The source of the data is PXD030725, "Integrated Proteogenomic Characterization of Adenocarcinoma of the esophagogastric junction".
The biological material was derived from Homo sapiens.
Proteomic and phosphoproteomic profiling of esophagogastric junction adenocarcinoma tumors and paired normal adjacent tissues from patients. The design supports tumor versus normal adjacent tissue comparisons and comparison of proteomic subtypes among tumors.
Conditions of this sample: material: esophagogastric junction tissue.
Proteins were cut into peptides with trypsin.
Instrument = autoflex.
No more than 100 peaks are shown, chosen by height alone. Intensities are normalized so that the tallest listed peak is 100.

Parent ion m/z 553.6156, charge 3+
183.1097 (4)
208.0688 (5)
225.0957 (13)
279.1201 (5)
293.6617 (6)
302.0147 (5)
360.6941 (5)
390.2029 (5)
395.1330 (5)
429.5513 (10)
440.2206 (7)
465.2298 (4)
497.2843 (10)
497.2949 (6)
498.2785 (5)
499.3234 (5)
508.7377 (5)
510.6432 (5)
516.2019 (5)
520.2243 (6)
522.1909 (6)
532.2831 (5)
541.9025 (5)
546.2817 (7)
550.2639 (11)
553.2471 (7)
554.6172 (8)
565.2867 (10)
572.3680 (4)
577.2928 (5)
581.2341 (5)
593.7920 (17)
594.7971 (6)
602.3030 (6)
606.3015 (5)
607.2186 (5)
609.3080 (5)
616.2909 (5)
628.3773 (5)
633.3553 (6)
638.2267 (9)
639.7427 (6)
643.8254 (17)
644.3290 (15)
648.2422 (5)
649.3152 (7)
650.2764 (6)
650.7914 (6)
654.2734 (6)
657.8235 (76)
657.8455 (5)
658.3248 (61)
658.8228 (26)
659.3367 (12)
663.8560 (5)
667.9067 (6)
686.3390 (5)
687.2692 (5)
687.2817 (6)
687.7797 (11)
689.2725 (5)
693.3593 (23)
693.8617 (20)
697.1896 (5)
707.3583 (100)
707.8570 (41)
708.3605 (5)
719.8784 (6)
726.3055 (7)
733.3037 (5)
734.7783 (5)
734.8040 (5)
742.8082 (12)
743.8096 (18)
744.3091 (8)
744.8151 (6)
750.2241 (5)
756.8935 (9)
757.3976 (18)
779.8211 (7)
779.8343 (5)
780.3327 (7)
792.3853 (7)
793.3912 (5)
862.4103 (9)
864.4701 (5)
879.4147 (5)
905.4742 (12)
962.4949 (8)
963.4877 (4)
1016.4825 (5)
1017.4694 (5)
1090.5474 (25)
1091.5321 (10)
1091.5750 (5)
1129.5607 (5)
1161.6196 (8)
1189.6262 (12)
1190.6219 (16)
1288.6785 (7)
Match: SHPEVSIEHLGQVVQ (0.99)
PTMs: none | Molecular formula: C72H115N21O24 | Theoretical neutral mass: 1657.8424 Da | Matched intensity: 40% | Bonds covered: 9 of 14 | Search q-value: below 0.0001 | Source protein: Mucin-5AC (MUC5AC, P98088) | Measured neutral mass: 1657.825 Da | Peptide ends: one end was not made by the enzyme
Peak identities: 225.0957 b_2 | 440.2206 b_8(2+) | 508.7377 b_9(2+) | 550.2639 b_5 | 565.2867 b_10(2+) | 593.7920 b_11(2+) | 649.3152 b_12-NH3(2+) | 657.8235 b_12(2+) | 658.3248 b_12(2+)+i | 658.8228 b_12(2+)+2i | 707.3583 b_13(2+) | 707.8570 b_13(2+)+i | 708.3605 b_13(2+)+2i | 756.8935 b_14(2+) | 879.4147 b_8 | 1016.4825 b_9 | 1091.5750 y_10-H2O | 1129.5607 b_10